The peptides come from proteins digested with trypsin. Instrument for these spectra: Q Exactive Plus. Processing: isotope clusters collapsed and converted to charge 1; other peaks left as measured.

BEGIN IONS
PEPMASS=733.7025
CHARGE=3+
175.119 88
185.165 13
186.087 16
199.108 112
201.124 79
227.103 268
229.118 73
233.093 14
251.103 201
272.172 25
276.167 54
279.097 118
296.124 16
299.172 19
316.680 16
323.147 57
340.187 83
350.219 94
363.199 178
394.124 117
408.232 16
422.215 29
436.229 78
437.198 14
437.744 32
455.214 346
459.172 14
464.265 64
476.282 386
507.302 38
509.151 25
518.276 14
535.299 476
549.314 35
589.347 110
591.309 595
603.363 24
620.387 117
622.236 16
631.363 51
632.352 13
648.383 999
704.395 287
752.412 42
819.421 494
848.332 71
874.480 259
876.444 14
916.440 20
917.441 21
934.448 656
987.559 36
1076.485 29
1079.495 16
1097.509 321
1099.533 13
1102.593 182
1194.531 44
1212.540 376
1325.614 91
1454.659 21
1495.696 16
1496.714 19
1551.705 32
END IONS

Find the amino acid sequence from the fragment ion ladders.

Neutral precursor mass: 2198.086 Da, from m/z 733.7025 at charge 3+.

Stepping through the y ions from the C-terminus, beginning from water plus a proton (19.018):
y1 175.119: +156.101 = R
y2 276.167: +101.048 = T
y3 363.199: +87.032 = S
y4 476.282: +113.083 = L/I
y5 591.309: +115.027 = D
y6 704.395: +113.086 = L/I
y7 819.421: +115.026 = D
y8 934.448: +115.027 = D
y9 1097.509: +163.061 = Y
y10 1212.540: +115.031 = D
y11 1325.614: +113.074 = L/I
y12 1454.659: +129.045 = E
y13 1551.705: +97.046 = P
From the last y ion to the intact peptide (MH+): 647.39 = a gap, not read here

The b-ion series, read from the N-terminus, with a start of 1.007 (one proton):
b 350.219: +349.212 = a gap, not read here
b 464.265: +114.046 = N
b 535.299: +71.034 = A
b 648.383: +113.084 = L/I
b 874.480: +226.097 = a gap consistent with E + P
b 987.559: +113.079 = L/I
b 1102.593: +115.034 = D
b 1495.696: +393.103 = a gap, not read here

Result: {349.212}NALPELDYDDLDLSTR, incomplete where a mass is shown. Leu and Ile weigh the same, so both are written L.

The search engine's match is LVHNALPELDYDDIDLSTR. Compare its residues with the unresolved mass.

- LVH: calculated 349.211, observed 349.212
Total: 2198.086 Da calculated, 2198.086 Da from the precursor.

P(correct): 99%
Assignments:
* 175.119 = y1
* 276.167 = y2
* 363.199 = y3
* 476.282 = y4
* 591.309 = y5
* 704.395 = y6
* 819.421 = y7
* 934.448 = y8
* 1097.509 = y9
* 1212.540 = y10
* 1325.614 = y11
* 1454.659 = y12
* 1551.705 = y13
* 350.219 = b3
* 464.265 = b4
* 535.299 = b5
* 648.383 = b6
* 874.480 = b8
* 437.744 = b8^2
* 987.559 = b9
* 1102.593 = b10
* 1495.696 = b13
* 916.440 = y8-H2O
* 1079.495 = y9-H2O
* 1194.531 = y10-H2O
* 518.276 = b5-NH3
* 631.363 = b6-NH3
* 185.165 = a2
* 507.302 = a5
* 620.387 = a6
* 186.087 = internal NA
* 199.108 = internal PE-CO
* 201.124 = internal LS
* 227.103 = internal PE
* 229.118 = internal LD
* 251.103 = internal DY-CO
* 279.097 = internal DY
* 299.172 = internal NAL
* 323.147 = internal HNA
* 340.187 = internal LPE
* 394.124 = internal DYD
* 422.215 = internal VHNA
* 436.229 = internal HNAL
* 455.214 = internal PELD
* 459.172 = internal DDID
* 509.151 = internal DYDD
* 917.441 = y8-H2O+i